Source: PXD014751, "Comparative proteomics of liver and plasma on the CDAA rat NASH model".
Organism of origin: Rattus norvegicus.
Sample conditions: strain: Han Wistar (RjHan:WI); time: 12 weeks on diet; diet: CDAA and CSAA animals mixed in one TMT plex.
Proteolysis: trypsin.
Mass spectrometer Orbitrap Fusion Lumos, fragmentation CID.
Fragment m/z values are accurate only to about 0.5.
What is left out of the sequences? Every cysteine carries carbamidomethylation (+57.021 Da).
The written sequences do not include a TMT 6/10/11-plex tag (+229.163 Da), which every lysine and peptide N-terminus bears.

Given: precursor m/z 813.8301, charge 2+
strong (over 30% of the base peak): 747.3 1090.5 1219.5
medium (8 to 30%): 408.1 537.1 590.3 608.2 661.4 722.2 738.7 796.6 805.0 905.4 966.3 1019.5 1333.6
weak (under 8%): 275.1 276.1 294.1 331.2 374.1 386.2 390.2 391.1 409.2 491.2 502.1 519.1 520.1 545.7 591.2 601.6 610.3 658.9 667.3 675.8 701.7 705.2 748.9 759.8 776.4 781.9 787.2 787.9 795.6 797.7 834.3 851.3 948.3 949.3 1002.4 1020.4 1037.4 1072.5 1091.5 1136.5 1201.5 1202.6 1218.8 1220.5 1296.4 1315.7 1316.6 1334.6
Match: TCVADENAENCD, 99%
PTMs: only the fixed ones
Molecular formula: C59[13C]4H100N17[15N]O28S2
Matched intensity: 62%
Bond coverage: 9 of 11
Taxon: Rattus norvegicus
Measured neutral mass: 1625.646 Da
Cleavage: one end was not made by the enzyme
Order not shown by the fragments: T1-C2, C11-D12
Explained peaks: y2 = 294.1 | y3-NH3 = 391.1 | y3 = 408.1 | y3+i = 409.2 | b2 = 491.2 | y4-H2O = 519.1 | y4-NH3 = 520.1 | y4 = 537.1 | b3 = 590.3 | y5 = 608.2 | b4 = 661.4 | y6-NH3 = 705.2 | y6 = 722.2 | b5 = 776.4 | prec-H2O(2+) = 805.0 | y7 = 851.3 | b6 = 905.4 | y8-H2O = 948.3 | y8-NH3 = 949.3 | y8 = 966.3 | b7 = 1019.5 | y9 = 1037.4 | b8-H2O = 1072.5 | b8 = 1090.5 | b8+i = 1091.5 | b9-H2O = 1201.5 | b9-NH3 = 1202.6 | b9 = 1219.5 | b9+i = 1220.5 | b10-NH3 = 1316.6 | b10 = 1333.6 | b10+i = 1334.6